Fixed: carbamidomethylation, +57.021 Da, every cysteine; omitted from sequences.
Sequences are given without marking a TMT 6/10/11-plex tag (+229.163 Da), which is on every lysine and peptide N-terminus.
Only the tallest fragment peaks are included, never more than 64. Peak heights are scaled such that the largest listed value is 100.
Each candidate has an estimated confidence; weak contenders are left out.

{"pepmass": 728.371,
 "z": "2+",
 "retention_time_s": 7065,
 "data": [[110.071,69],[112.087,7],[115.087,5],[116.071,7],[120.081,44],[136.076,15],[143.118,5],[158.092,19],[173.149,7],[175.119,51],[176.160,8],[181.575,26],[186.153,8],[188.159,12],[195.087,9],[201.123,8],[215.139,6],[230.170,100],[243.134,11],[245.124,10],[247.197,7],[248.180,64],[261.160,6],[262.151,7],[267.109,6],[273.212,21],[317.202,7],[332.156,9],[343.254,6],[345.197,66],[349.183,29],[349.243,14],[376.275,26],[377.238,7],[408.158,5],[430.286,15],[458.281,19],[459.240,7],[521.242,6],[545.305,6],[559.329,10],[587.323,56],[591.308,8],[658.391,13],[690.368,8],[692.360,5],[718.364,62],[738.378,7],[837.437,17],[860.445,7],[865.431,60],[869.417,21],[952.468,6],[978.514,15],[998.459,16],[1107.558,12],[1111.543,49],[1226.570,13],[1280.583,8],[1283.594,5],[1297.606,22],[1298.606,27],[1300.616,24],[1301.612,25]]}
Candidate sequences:
1. DIEMFLESSR, 0.99
Modified residues: only the fixed ones | Molecular formula: C60[13C]4H103N14[15N]O21S | Calculated mass: 1454.7278 Da | Intensity explained: 60% | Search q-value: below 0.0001 | Protein: Striatin-interacting protein 1 (Strip1, Q8C079) | Residues: 432-441 | Protein's organism: Mus musculus | Neutral mass: 1454.727 Da | Residues the ladder does not order: none
Assigned peaks: imm. R-NH3 = 112.087, imm. F = 120.081, y1-NH3 = 158.092, y1 = 175.119, IE-CO internal = 215.139, tag ion = 230.170, IE internal = 243.134, y2-NH3 = 245.124, FL internal = 261.160, y2 = 262.151, a1 = 317.202, y3-NH3 = 332.156, b1 = 345.197, y3 = 349.183, EMF internal = 408.158, a2 = 430.286, b2 = 458.281, IEMF internal = 521.242, a3 = 559.329, b3 = 587.323, y5 = 591.308, a4 = 690.368, b4 = 718.364, y6 = 738.378, a5 = 837.437, b5 = 865.431, y7 = 869.417, b6 = 978.514, y8 = 998.459, b7 = 1107.558, y9 = 1111.543

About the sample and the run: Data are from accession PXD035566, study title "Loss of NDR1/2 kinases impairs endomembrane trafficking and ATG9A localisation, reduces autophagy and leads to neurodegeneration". Sample from Mus musculus. Cleavage enzyme: trypsin. The fragmentation method was HCD, and the measurements were made on Orbitrap Eclipse.